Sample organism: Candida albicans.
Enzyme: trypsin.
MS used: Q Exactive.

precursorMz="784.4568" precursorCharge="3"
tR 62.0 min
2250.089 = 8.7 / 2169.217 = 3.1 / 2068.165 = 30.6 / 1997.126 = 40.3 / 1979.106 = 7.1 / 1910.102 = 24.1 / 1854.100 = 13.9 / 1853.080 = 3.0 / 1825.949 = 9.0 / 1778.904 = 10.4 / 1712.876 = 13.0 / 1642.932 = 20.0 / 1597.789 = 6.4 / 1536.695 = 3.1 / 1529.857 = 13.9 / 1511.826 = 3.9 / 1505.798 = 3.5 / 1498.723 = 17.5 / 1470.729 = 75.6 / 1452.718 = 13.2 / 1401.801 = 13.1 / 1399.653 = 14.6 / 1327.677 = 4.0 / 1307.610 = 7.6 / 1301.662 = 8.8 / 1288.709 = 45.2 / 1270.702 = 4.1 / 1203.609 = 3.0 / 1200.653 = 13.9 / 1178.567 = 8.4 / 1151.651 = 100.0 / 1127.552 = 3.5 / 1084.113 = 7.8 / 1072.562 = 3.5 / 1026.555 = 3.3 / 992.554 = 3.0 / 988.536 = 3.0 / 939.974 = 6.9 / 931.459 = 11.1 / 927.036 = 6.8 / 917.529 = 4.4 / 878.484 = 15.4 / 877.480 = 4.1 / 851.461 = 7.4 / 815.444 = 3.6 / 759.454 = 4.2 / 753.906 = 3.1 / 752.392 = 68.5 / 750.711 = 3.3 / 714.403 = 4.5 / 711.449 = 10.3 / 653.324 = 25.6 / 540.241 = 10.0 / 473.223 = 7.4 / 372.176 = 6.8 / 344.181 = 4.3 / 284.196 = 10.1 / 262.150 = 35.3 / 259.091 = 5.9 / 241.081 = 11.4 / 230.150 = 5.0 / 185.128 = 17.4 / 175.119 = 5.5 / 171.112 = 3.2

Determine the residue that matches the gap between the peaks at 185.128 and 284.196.
Spacing 99.068 -> valine (V), residue mass 99.068.

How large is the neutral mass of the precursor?
From (m/z − 1.00728) × 3 we get 2350.349 Da.

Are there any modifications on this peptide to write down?
The answer is no.

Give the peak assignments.
ion	m/z
y1	175.119
y6	711.449
y10	1151.651
y11	1288.709
y12	1401.801
y13	1529.857
y14	1642.932
y16	1853.080
y16²⁺	927.036
y17	1910.102
y18	1997.126
y19	2068.165
y20²⁺	1084.113
b2	185.128
b3	284.196
y11-H2O	1270.702
y13-H2O	1511.826
y18-H2O	1979.106
int VA	171.112

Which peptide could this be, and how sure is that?
AIVASGPLIQLHPNTQPNIVLR
Estimated confidence: 0.99
Other possibilities: none in contention

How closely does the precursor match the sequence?
From the calculated m/z, 784.4568, an error of 0.0 ppm follows.

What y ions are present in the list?
y1, y6, y10, y11, y12, y13, y14, y16, y17, y18, y19 and y20.